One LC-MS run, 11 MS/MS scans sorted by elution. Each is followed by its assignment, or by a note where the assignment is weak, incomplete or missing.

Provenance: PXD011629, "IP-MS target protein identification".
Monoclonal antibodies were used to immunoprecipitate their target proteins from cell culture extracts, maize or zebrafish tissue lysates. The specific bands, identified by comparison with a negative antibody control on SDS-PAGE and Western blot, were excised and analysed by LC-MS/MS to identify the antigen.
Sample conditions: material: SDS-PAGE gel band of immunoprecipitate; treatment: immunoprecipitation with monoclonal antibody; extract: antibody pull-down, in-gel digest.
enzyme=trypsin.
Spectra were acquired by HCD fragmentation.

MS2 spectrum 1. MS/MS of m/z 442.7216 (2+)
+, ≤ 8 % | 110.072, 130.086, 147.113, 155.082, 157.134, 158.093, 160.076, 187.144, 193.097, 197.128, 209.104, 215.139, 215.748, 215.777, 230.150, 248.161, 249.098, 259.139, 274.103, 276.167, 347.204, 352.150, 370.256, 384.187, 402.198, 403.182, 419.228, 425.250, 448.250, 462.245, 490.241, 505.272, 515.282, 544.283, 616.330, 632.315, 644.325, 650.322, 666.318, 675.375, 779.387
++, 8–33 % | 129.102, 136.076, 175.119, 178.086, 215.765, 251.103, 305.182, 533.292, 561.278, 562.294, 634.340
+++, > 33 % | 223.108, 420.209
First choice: SYTLN[+0.9840]GTK
How sure: high
Could also be: none close
Chemical formula: C38H61N9O15; Theoretical neutral mass: 883.4287 Da; Matched intensity: 69%; Cleavages seen: 6 of 7; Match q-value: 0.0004; Protein: Glutaryl-CoA dehydrogenase, mitochondrial (GCDH, Q92947)
Peak annotations:
- y1-H2O, 129.102
- y1-NH3, 130.086
- imm. Y, 136.076
- y1, 147.113
- TL-CO internal, 187.144
- TL-H2O internal, 197.128
- TL internal, 215.139
- a2, 223.108
- y2-H2O, 230.150
- y2, 248.161
- b2, 251.103
- N[+0.9840]GT internal, 274.103
- y3, 305.182
- b3, 352.150
- y4-H2O, 402.198
- y4-NH3, 403.182
- y4, 420.209
- y5-H2O, 515.282
- y5, 533.292
- y6-H2O, 616.330
- y6, 634.340
- y7-H2O, 779.387

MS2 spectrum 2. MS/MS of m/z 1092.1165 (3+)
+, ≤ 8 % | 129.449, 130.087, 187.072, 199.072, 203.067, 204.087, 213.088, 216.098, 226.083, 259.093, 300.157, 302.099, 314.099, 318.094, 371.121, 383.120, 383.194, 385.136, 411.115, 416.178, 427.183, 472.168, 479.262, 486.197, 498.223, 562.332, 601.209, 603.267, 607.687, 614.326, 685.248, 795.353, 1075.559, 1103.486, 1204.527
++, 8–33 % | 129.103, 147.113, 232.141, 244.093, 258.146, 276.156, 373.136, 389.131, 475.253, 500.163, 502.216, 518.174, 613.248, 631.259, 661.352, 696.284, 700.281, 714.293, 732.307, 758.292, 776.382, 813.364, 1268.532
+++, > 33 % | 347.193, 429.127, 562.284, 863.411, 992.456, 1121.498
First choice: ESDDALTVNEETSEENNQM[+15.9949]EESDVSQAEK via the M+1 peak
How sure: fairly high
Could also be: none close
Chemical formula: C127H201N35O64S; Theoretical neutral mass: 3272.3270 Da; Matched intensity: 80%; Cleavages seen: 14 of 28; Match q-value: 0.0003; Protein: Serine/threonine-protein phosphatase 4 regulatory subunit 2 (PPP4R2, Q9NY27)
Peak annotations:
- y1-H2O, 129.103
- y1-NH3, 130.087
- y1, 147.113
- DA internal, 187.072
- b2-H2O, 199.072
- SD internal, 203.067
- SQ internal, 216.098
- NE-H2O internal, 226.083
- NE internal, 244.093
- y2-H2O, 258.146
- EE internal, 259.093
- y2, 276.156
- DAL internal, 300.157
- DDA internal, 302.099
- b3-H2O, 314.099
- SDD internal, 318.094
- y3, 347.193
- NEE internal, 373.136
- SDDA internal, 389.131
- SQAE internal, 416.178
- b4-H2O, 429.127
- y4, 475.253
- ENNQ internal, 486.197
- b5-H2O, 500.163
- b5, 518.174
- y5, 562.284
- a6, 603.267
- b6-H2O, 613.248
- b6, 631.259
- y6, 661.352
- b7-H2O, 714.293
- b7, 732.307
- y7, 776.382
- b8-H2O, 813.364
- y8, 863.411
- y9, 992.456
- y10-H2O, 1103.486
- y10, 1121.498
- y11, 1268.532

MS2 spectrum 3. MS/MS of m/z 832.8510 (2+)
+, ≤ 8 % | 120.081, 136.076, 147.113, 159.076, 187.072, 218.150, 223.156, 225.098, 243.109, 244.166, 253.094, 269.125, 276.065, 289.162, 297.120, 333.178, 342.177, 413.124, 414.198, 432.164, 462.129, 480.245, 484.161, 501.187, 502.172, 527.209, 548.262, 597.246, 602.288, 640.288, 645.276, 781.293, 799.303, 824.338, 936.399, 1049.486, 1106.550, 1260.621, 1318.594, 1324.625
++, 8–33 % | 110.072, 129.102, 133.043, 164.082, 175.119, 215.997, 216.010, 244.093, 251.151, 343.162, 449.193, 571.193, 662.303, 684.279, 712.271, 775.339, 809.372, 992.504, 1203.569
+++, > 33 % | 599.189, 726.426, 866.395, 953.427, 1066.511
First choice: N[+0.9840]AC[+57.0215]DHLSGFNVC[+57.0215]NR
How sure: high
Could also be: none close
Chemical formula: C66H101N23O24S2; Theoretical neutral mass: 1663.6831 Da; Matched intensity: 67%; Cleavages seen: 13 of 13; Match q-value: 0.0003; Protein: Splicing factor 3B subunit 6 (SF3B6, Q9Y3B4)
Peak annotations:
- imm. H, 110.072
- imm. F, 120.081
- imm. C(cam), 133.043
- a2, 159.076
- y1, 175.119
- b2, 187.072
- HL-CO internal, 223.156
- DH-CO internal, 225.098
- HL internal, 251.151
- DH internal, 253.094
- C[+57.0215]D internal, 276.065
- y2, 289.162
- C[+57.0215]DH internal, 413.124
- y3-NH3, 432.164
- y3, 449.193
- b4, 462.129
- AC[+57.0215]DH internal, 484.161
- y4, 548.262
- a5, 571.193
- b5, 599.189
- y10^2+, 602.288
- y5-NH3, 645.276
- y5, 662.303
- a6, 684.279
- b6, 712.271
- y13^2+, 775.339
- b7-H2O, 781.293
- b7, 799.303
- y6, 809.372
- precursor-NH3^2+, 824.338
- y7, 866.395
- y8-NH3, 936.399
- y8, 953.427
- y9-NH3, 1049.486
- y9, 1066.511
- y10, 1203.569
- y11, 1318.594

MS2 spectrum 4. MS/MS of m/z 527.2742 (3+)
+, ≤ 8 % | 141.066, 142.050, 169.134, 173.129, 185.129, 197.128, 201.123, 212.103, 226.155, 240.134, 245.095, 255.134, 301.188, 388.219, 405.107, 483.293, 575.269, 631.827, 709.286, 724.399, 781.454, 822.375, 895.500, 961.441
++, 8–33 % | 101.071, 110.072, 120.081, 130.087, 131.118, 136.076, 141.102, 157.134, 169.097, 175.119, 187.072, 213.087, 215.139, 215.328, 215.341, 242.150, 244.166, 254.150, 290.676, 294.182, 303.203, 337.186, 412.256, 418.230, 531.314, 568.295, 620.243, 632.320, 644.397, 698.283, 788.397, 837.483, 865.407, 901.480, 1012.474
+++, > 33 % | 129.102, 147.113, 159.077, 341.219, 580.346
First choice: N[+0.9840]ALQQENHIIDGVK
How sure: high
Could also be: none close
Chemical formula: C67H110N20O24; Theoretical neutral mass: 1578.8002 Da; Matched intensity: 38%; Cleavages seen: 8 of 13; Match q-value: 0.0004; Protein: SRA stem-loop-interacting RNA-binding protein, mitochondrial (SLIRP, Q9GZT3)
Peak annotations:
- imm. Q, 101.071
- imm. H, 110.072
- y1-H2O, 129.102
- y1-NH3, 130.087
- y1, 147.113
- a2, 159.077
- b2, 187.072
- y3, 303.203
- y4, 418.230
- y5, 531.314
- y10-NH3^2+, 568.295
- y11-H2O^2+, 631.827
- y11-NH3^2+, 632.320
- y6, 644.397
- y7, 781.454
- y8, 895.500

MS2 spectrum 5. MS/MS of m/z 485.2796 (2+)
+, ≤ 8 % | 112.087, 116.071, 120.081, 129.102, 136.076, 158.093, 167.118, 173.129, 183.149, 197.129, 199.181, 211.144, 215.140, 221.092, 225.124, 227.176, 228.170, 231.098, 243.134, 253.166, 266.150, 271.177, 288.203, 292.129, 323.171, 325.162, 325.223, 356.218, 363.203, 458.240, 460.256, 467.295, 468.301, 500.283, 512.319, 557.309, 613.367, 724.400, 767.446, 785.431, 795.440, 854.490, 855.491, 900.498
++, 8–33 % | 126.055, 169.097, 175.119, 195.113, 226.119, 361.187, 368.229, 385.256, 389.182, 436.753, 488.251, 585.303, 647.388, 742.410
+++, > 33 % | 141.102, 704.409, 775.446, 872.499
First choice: PPAGYVPIR
How sure: high
Could also be: none close
Chemical formula: C46H72N12O11; Theoretical neutral mass: 968.5444 Da; Matched intensity: 84%; Cleavages seen: 7 of 8; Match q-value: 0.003; Peptide ends: one end was not made by the enzyme
Peak annotations:
- imm. R-NH3, 112.087
- imm. Y, 136.076
- PA-CO internal, 141.102
- y1-NH3, 158.093
- a2, 167.118
- PA internal, 169.097
- y1, 175.119
- PI-CO internal, 183.149
- b2, 195.113
- VP internal, 197.129
- PI internal, 211.144
- GY internal, 221.092
- PAG internal, 226.119
- b3, 266.150
- y2-NH3, 271.177
- y2, 288.203
- AGY internal, 292.129
- b4, 323.171
- y3-NH3, 368.229
- y3, 385.256
- PAGY internal, 389.182
- y8^2+, 436.753
- y4-NH3, 467.295
- PAGYV internal, 488.251
- a6, 557.309
- b6, 585.303
- y5, 647.388
- y6, 704.409
- a8, 767.446
- y7, 775.446
- b8, 795.440
- y8, 872.499

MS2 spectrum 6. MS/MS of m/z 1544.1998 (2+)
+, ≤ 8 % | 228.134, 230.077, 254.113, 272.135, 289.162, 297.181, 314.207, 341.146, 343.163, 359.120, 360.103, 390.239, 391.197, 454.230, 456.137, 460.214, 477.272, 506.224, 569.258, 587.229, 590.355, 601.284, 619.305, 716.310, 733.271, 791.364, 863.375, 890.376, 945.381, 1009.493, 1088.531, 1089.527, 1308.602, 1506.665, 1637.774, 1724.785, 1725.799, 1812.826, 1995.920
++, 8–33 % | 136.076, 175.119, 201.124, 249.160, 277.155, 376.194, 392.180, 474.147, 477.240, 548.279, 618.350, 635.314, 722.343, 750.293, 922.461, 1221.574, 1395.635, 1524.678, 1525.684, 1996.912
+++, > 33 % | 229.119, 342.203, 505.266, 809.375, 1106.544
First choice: DLIYINDEDPSSSIESSDPSLSSSATSNR via the M+1 peak
How sure: high
Could also be: none close
Chemical formula: C126H200N34O56; Theoretical neutral mass: 3085.3847 Da; Matched intensity: 90%; Cleavages seen: 22 of 28; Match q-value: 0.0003; Protein: ETS-related transcription factor Elf-1 (ELF1, P32519)
Peak annotations:
- imm. Y, 136.076
- y1, 175.119
- a2, 201.124
- IN internal, 228.134
- b2, 229.119
- ND internal, 230.077
- IY-CO internal, 249.160
- y2-NH3, 272.135
- IY internal, 277.155
- y2, 289.162
- a3, 314.207
- b3, 342.203
- IND internal, 343.163
- NDE internal, 359.120
- DED internal, 360.103
- y3, 376.194
- LIY internal, 390.239
- YIN internal, 391.197
- y4-NH3, 460.214
- NDED internal, 474.147
- y4, 477.240
- a4, 477.272
- b4, 505.266
- YIND internal, 506.224
- y5, 548.279
- a5, 590.355
- PSSSIE internal, 601.284
- b5, 618.350
- y6, 635.314
- y7, 722.343
- y8-H2O, 791.364
- y8, 809.375
- y9, 922.461
- y10, 1009.493
- y11-H2O, 1088.531
- y11-NH3, 1089.527
- y11, 1106.544
- y12, 1221.574
- y13, 1308.602
- y14, 1395.635
- y15-H2O, 1506.665
- y15, 1524.678
- y15 13C, 1525.684
- y16, 1637.774
- y17, 1724.785
- y17 13C, 1725.799
- y20, 1995.920
- y20 13C, 1996.912

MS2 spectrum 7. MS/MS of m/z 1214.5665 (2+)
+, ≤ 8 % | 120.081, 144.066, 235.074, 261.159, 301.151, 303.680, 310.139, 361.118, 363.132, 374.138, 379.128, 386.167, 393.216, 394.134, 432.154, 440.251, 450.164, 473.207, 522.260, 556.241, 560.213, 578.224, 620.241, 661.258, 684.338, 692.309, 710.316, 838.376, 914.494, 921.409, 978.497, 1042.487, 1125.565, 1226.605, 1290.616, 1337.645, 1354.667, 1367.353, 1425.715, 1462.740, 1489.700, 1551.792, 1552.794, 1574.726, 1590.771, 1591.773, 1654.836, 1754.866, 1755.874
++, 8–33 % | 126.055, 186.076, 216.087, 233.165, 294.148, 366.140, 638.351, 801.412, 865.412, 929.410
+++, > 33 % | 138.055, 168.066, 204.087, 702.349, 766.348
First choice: none found

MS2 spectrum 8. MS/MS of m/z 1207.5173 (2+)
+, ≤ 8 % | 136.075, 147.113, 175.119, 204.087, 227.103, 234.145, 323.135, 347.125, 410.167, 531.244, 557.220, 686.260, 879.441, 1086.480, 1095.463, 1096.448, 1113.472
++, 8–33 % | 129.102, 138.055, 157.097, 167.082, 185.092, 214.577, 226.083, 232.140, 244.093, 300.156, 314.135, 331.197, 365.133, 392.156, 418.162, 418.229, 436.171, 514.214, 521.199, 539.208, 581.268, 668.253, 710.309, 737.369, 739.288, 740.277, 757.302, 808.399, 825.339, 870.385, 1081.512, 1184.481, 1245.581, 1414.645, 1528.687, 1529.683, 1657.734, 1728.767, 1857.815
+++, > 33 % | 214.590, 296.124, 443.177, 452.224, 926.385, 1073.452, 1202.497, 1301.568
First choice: ENPSEEAQ[+0.9840]NLVEFTDEEGYGR
How sure: low
Could also be: ENPSEEAQN[+0.9840]LVEFTDEEGYGR [low]
Same sequence; the site is what is uncertain.
Protein: Splicing factor 3A subunit 3 (SF3A3, Q12874)
Peak annotations (top candidate):
- imm. Y, 136.075
- PS-CO internal, 157.097
- PS-H2O internal, 167.082
- y1, 175.119
- PS internal, 185.092
- b2-H2O, 226.083
- y2, 232.140
- b2, 244.093
- PSE-H2O internal, 296.124
- PSE internal, 314.135
- b3-H2O, 323.135
- b4-H2O, 410.167
- PSEE internal, 443.177
- y4, 452.224
- PSEEA internal, 514.214
- b5-H2O, 539.208
- b5, 557.220
- y5, 581.268
- b6-H2O, 668.253
- b6, 686.260
- y6, 710.309
- b7-H2O, 739.288
- b7-NH3, 740.277
- b7, 757.302
- y7, 825.339
- y8, 926.385
- y9, 1073.452
- b10-H2O, 1095.463
- b10-NH3, 1096.448
- b10, 1113.472
- y10-H2O, 1184.481
- y10, 1202.497
- y11, 1301.568
- y12, 1414.645
- y13, 1528.687
- y13 13C, 1529.683
- y14, 1657.734
- y15, 1728.767
- y16, 1857.815

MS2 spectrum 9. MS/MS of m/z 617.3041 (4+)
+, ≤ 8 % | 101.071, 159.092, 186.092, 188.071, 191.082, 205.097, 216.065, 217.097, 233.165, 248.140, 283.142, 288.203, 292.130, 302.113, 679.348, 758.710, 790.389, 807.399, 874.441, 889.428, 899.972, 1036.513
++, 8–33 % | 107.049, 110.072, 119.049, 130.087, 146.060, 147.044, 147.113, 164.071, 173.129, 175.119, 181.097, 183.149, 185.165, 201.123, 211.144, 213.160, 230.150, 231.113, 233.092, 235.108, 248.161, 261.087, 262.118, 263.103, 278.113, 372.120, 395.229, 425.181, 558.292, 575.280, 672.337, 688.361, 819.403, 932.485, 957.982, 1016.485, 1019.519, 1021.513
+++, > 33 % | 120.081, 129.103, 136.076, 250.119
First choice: NYQFDFLRPQ[+0.9840]HSLFNYFTK
How sure: low
Could also be: NYQFDFLRPQHSLFNYFTK via the M+1 peak [very low]; NYQ[+0.9840]FDFLRPQHSLFNYFTK [very low]
Peak annotations (top candidate):
- imm. Q, 101.071
- imm. H, 110.072
- imm. F, 120.081
- y1-H2O, 129.103
- y1-NH3, 130.087
- imm. Y, 136.076
- y1, 147.113
- SL-CO internal, 173.129
- SL internal, 201.123
- y2-H2O, 230.150
- FD-CO internal, 235.108
- y2, 248.161
- a2, 250.119
- b2-NH3, 261.087
- FN internal, 262.118
- FD internal, 263.103
- b2, 278.113
- YQ internal, 292.130
- y3, 395.229
- FNY internal, 425.181
- y4, 558.292
- y5, 672.337
- y6, 819.403
- b14-NH3^2+, 889.428
- y14^2+, 899.972
- y7, 932.485
- y8, 1019.519

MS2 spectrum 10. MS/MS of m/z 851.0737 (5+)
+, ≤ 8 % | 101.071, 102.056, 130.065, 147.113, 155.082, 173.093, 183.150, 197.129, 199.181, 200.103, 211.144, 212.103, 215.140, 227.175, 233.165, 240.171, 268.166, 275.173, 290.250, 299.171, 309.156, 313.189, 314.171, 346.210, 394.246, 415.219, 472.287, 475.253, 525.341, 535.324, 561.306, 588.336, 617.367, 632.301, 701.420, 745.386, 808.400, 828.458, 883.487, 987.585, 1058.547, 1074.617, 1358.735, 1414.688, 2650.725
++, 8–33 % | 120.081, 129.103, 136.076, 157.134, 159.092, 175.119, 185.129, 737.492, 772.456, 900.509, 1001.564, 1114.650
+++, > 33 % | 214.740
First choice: LAETLAQIYLGKPSRPPHLLLEC[+57.0215]NPGPGILTQALLEAGAK via the M+1 peak
How sure: medium
Could also be: LAETLAQIYLGKPSRPPHLLLEC[+57.0215]N[+0.9840]PGPGILTQALLEAGAK [very low]
Either deamidation, or the instrument picked a heavier isotope.
Protein: Dimethyladenosine transferase 2, mitochondrial (TFB2M, Q9H5Q4)
Peak annotations (top candidate):
- imm. Q, 101.071
- imm. E, 102.056
- y1-H2O, 129.103
- imm. Y, 136.076
- y1, 147.113
- a2, 157.134
- b2, 185.129
- AGA internal, 200.103
- GPG internal, 212.103
- PGI internal, 268.166
- y3, 275.173
- PGPG internal, 309.156
- LAQ internal, 313.189
- b3, 314.171
- y4, 346.210
- b4, 415.219
- y5, 475.253
- PGPGIL internal, 535.324
- y6, 588.336
- y7, 701.420
- y8, 772.456
- y9-NH3, 883.487
- y9, 900.509
- y10, 1001.564
- y11, 1114.650

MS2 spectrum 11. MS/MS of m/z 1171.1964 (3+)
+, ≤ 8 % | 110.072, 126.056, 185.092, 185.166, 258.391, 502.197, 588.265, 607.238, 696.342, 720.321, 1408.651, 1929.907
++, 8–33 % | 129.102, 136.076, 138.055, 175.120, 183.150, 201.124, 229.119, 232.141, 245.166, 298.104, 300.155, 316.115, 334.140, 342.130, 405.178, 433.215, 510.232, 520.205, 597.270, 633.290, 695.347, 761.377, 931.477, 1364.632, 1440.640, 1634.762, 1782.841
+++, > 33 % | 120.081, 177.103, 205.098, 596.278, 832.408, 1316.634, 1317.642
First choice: GFEADISPEDLFNM[+15.9949]FFGGGFPSSNVHVYSNGR via the M+1 peak
How sure: fairly high
Could also be: none close
Chemical formula: C158H220N40O50S; Theoretical neutral mass: 3509.5623 Da; Matched intensity: 83%; Cleavages seen: 15 of 31; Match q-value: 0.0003; Protein: DnaJ homolog subfamily B member 12 (DNAJB12, Q9NXW2)
Peak annotations:
- imm. H, 110.072
- imm. F, 120.081
- imm. Y, 136.076
- y1, 175.120
- a2, 177.103
- SP internal, 185.092
- IS internal, 201.124
- b2, 205.098
- DI internal, 229.119
- y2, 232.141
- EAD-H2O internal, 298.104
- ADI internal, 300.155
- EAD internal, 316.115
- b3, 334.140
- PED internal, 342.130
- b4, 405.178
- y4, 433.215
- b5-H2O, 502.197
- b5, 520.205
- y5, 596.278
- b6, 633.290
- y6, 695.347
- b7, 720.321
- y7, 832.408
- y8, 931.477
- y12, 1316.634
- y12 13C, 1317.642
- y16, 1634.762